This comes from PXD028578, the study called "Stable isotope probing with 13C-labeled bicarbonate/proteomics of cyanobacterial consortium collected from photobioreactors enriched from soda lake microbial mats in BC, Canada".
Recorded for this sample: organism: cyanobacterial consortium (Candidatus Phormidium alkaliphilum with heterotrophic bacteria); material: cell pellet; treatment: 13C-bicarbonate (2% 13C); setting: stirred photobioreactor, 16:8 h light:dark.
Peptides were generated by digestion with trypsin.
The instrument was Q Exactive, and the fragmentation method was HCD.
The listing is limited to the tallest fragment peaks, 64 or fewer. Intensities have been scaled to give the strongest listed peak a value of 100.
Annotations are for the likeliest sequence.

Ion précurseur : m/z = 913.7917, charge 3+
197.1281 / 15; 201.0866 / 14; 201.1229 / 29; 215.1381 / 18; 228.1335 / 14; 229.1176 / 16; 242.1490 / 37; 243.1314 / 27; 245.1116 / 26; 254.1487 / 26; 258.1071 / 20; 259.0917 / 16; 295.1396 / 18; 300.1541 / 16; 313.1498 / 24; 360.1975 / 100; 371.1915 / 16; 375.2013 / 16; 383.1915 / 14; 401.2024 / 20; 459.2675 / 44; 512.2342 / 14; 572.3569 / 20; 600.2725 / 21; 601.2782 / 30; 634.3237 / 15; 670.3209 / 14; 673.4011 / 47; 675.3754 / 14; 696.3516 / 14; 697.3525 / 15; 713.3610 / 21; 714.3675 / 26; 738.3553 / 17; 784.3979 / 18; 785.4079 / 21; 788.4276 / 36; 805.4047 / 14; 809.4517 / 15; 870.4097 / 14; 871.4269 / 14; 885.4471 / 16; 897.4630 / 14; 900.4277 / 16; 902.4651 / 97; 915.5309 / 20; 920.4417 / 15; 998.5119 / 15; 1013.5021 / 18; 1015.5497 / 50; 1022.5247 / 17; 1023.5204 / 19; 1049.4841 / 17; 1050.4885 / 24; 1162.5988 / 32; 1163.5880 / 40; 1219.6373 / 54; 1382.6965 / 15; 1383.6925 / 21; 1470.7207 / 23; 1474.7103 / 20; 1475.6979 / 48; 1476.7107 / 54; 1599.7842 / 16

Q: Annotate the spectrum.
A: int. TL-H2O (197.1281), int. EA (201.0866), int. SL (201.1229), int. TL (215.1381), int. LN (228.1335), int. DL (229.1176), int. LQ (242.1490), int. LE (243.1314), b3-H2O (254.1487), int. QE (258.1071), int. LAD (300.1541), y3 (360.1975), int. LQE (371.1915), int. FLN (375.2013), b4-H2O (383.1915), b4 (401.2024), y4 (459.2675), y5 (572.3569), b6 (601.2782), y6 (673.4011), b7-H2O (696.3516), b7 (714.3675), b8 (785.4079), y7 (788.4276), y8-NH3 (885.4471), b9 (900.4277), y8 (902.4651), y9-NH3 (998.5119), b10 (1013.5021), y9 (1015.5497), y10 (1162.5988), y11 (1219.6373), y12 (1382.6965), y12 M+1 (1383.6925)

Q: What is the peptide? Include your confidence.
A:
* ASLEAELADLQESYGFLNDTLVGQR: confident, 99%

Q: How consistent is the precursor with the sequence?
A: The theoretical value, m/z 913.7872, yields a relative error of +4.9 ppm.